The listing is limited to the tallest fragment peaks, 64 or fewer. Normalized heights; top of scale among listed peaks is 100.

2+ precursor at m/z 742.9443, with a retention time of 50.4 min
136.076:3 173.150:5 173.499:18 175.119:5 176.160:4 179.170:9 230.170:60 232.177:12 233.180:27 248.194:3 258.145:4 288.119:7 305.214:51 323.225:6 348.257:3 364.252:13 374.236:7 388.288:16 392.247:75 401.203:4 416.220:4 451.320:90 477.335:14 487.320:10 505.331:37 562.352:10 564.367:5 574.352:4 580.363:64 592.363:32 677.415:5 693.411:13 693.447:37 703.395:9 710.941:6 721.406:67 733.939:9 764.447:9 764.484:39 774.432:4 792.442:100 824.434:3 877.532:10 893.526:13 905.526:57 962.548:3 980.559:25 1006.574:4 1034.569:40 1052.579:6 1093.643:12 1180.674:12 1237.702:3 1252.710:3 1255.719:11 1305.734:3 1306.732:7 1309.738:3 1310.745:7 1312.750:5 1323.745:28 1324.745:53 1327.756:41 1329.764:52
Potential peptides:
* (tmtpro)-SLSEAIEK(tmtpro) 0.99
Modified residues: a TMTpro tag on the N-terminus and a TMTpro tag on K8
Chemical formula: C53[13C]14H115N11[15N]4O21
Theoretical neutral mass: 1483.8743 Da
Error: -0.2 ppm
Backbone bonds with an ion: 7 of 7
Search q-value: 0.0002
From protein: Similar to CG31653-PA, isoform CRA_a (Bltp3b, A6IFS5)
Location: 259-266
Species: Rattus norvegicus
Precursor neutral mass: 1483.874 Da
Interpreted peaks: internal-SEA 288.119 | whole tag 305.214 | a1 364.252 | y4-NH3++ 374.236 | b1 392.247 | internal-LSEA 401.203 | y1 451.320 | a2 477.335 | b2-H2O 487.320 | b2 505.331 | y2-H2O 562.352 | a3 564.367 | b3-H2O 574.352 | y2 580.363 | b3 592.363 | a4 693.411 | y3 693.447 | b4-H2O 703.395 | b4 721.406 | precursor-H2O++ 733.939 | a5 764.447 | y4 764.484 | b5-H2O 774.432 | b5 792.442 | a6 877.532 | y5 893.526 | b6 905.526 | y6-H2O 962.548 | y6 980.559 | a7 1006.574 | b7 1034.569 | y7 1093.643

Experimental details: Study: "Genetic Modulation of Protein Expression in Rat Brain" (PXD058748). The specimen is from Rattus norvegicus. Experimental condition: material: whole brain. Digest: trypsin. Run on Orbitrap Fusion, fragmented with HCD.